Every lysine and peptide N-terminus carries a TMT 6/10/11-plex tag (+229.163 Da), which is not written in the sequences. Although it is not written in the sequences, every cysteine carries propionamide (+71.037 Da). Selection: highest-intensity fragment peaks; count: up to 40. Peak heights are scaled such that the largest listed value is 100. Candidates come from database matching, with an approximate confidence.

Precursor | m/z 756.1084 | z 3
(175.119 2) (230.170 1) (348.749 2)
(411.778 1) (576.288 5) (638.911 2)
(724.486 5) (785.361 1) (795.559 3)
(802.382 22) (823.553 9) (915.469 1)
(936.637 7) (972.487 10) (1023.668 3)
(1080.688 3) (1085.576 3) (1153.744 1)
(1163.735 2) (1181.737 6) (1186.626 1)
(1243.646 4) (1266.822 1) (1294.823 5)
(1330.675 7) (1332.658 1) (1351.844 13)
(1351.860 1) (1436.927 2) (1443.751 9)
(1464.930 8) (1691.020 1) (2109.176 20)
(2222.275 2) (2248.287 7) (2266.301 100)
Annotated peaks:
y1: 175.119
y4: 576.288
y6: 802.382
y7: 915.469
y8: 972.487
y9: 1085.576
y10: 1186.626
y11: 1243.646
y12: 1330.675
y13: 1443.751
b2: 724.486
b3: 823.553
b4: 936.637
b5: 1023.668
b6: 1080.688
b7: 1181.737
b8: 1294.823
b9: 1351.844
b10: 1464.930
b12: 1691.020
y6-NH3: 785.361
b7-H2O: 1163.735
b8-H2O++: 638.911
a3: 795.559
a7: 1153.744
a8: 1266.822
a10: 1436.927
precursor: 2266.301
cleaved tag: 230.170
Sequences that fit:
1. KHVLSGTLGIPEHTYR, 0.99
Mods: only the fixed ones
Calculated monoisotopic mass: 2265.2999 Da
Mass error: +1.5 ppm
Matched intensity: 88%
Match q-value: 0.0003
Neutral mass: 2265.303 Da

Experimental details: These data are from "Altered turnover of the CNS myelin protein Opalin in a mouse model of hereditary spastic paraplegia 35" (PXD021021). Organism of origin: Mus musculus. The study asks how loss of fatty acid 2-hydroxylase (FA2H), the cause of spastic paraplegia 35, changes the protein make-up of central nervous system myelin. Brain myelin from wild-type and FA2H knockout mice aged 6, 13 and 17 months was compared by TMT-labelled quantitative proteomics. The sample: material: brain myelin; mixed conditions: wild type and FA2H knockout at 6, 13 and 17 months. Cleaved with trypsin. The instrument in this experiment was LTQ Orbitrap Velos. Peaks come from MaxQuant's processed lists, in which most multiply charged fragments are given as 1+.